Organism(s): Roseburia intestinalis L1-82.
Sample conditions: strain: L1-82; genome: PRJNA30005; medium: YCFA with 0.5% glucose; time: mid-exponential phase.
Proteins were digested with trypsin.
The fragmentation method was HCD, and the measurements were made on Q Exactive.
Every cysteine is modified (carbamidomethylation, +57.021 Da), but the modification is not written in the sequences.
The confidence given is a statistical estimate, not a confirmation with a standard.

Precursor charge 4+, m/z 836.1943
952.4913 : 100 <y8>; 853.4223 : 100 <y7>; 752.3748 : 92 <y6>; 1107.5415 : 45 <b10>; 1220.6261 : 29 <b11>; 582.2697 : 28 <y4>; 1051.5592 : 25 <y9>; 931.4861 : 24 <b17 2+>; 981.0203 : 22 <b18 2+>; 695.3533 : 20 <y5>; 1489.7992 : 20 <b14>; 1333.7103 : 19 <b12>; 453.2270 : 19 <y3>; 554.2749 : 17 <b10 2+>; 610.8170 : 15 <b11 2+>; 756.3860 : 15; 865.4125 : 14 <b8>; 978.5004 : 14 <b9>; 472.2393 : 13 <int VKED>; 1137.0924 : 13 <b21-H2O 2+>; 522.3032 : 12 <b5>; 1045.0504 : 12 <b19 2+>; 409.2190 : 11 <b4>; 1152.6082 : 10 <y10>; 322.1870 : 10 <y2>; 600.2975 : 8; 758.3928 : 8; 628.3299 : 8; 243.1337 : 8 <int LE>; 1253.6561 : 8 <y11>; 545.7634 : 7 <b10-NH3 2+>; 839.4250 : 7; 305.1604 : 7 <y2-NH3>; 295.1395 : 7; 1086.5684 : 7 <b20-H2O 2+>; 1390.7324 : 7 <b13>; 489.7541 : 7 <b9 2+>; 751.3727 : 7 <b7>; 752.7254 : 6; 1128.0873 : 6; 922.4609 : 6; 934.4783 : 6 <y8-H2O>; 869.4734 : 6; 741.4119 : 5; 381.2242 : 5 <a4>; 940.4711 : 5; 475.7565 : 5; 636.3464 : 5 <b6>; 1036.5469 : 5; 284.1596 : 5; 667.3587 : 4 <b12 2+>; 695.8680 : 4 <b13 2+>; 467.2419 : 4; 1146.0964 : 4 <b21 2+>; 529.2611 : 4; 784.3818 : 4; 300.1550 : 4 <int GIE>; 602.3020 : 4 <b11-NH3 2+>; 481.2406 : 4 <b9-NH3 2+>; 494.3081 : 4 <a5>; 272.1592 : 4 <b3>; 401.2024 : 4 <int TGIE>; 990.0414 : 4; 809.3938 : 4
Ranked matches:
1) GTLHLNDNLEILGVKEDVQTTVVTGIEMFR | confident, 99%
Calculated mass: 3340.7337 Da; Precursor error: +4.3 ppm; Organism: Roseburia intestinalis; Neutral mass: 3340.748 Da